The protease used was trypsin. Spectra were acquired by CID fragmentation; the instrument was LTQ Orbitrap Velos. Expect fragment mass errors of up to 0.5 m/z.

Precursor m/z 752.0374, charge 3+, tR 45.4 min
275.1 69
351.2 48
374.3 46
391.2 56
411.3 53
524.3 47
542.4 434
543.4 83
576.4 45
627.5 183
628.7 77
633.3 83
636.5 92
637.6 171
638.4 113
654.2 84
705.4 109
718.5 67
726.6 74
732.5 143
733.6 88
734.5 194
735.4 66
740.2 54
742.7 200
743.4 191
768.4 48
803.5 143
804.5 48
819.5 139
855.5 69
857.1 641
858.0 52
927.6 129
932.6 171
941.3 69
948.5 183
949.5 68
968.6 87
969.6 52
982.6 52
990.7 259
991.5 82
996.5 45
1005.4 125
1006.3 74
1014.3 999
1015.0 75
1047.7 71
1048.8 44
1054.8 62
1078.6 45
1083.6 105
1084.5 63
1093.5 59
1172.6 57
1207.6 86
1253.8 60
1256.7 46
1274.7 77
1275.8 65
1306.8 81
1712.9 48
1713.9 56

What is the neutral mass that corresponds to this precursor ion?
Taking the proton mass 1.00728 off the m/z and then multiplying by 3 gives 2253.090 Da.

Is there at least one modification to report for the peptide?
No, none.

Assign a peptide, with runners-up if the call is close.
NIYGGQVASTSEVENYPAVQK
P(correct): 0.99

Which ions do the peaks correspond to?
1014.3 = y19^2 | 857.1 = b16^2 | 542.4 = y5 | 990.7 = b19^2 | 948.5 = y8 | 932.6 = y18^2 | 803.5 = b8 | 732.5 = b7 | 819.5 = y7 | 705.4 = y6 | 733.6 = b7 isotope | 1207.6 = b12 | 654.2 = b13^2 | 543.4 = y5 isotope | 633.3 = b6 | 1306.8 = b13 | 726.6 = y13^2 | 1047.7 = y9 | 941.3 = b18^2 | 275.1 = y2 | 949.5 = y8 isotope | 718.5 = b14^2 | 1054.8 = b20^2 | 1713.9 = b16 isotope | 391.2 = b3 | 1712.9 = b16 | 804.5 = b8 isotope | 1078.6 = b11 | 1048.8 = y9 isotope

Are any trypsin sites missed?
There are none.

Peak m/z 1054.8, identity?
m/z 1054.8 is labelled b20^2, which refers to the first 20 residues (NIYGGQVASTSEVENYPAVQ), charge 2+.

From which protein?
Thioredoxin reductase (trxB2, Q185Q5), residues 33 to 53.

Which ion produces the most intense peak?
For m/z 1014.3, the assignment is y19^2: the last 19 residues (YGGQVASTSEVENYPAVQK), charge 2+.